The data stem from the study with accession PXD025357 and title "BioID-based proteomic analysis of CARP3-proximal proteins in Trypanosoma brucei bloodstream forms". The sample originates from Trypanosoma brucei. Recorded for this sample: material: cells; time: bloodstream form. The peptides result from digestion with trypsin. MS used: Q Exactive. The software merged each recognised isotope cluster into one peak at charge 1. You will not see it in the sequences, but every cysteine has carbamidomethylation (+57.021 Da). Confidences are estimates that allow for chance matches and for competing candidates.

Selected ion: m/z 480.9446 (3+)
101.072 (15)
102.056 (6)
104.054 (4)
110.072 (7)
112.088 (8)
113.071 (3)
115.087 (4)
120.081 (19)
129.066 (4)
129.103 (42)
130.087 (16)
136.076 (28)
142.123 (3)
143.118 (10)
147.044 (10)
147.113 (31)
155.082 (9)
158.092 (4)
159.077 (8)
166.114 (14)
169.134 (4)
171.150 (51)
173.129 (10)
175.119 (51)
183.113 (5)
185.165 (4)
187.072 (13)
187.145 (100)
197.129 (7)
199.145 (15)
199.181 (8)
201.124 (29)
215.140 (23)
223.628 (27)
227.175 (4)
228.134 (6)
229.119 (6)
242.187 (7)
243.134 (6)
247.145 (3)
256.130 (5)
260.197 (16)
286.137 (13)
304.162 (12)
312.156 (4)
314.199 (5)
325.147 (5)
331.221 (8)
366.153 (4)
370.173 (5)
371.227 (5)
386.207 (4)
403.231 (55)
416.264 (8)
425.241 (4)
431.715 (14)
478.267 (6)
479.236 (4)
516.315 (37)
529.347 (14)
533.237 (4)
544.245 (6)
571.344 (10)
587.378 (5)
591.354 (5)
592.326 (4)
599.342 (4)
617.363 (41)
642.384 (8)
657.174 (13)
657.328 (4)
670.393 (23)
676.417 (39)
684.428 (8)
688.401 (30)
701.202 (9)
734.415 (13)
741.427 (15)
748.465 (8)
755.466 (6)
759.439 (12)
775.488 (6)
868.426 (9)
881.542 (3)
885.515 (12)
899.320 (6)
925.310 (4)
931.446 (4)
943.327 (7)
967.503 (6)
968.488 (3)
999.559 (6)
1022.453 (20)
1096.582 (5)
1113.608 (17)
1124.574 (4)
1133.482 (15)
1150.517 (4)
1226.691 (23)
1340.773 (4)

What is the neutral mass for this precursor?
With 1.00728 as the proton mass, (m/z − 1.00728) × 3 = 1439.812 Da.

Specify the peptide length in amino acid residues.
12 amino acid residues.

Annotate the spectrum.
147.113  y1
260.197  y2
748.465  y6
885.515  y7
999.559  y8
1113.608  y9
1226.691  y10
670.393  y11++
215.140  b2
129.103  y1-H2O
130.087  y1-NH3
242.187  y2-H2O
617.363  y5-H2O
1096.582  y9-NH3
197.129  b2-H2O
425.241  b4-NH3
187.145  a2
366.153  int. NNH
479.236  int. INNH
102.056  imm. E
110.072  imm. H
120.081  imm. F

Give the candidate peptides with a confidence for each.
TLINNHLEFVIK (high)

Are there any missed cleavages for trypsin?
No site was missed.

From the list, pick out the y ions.
y1, y2, y6, y7, y8, y9, y10 and y11.

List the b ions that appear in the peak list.
b2.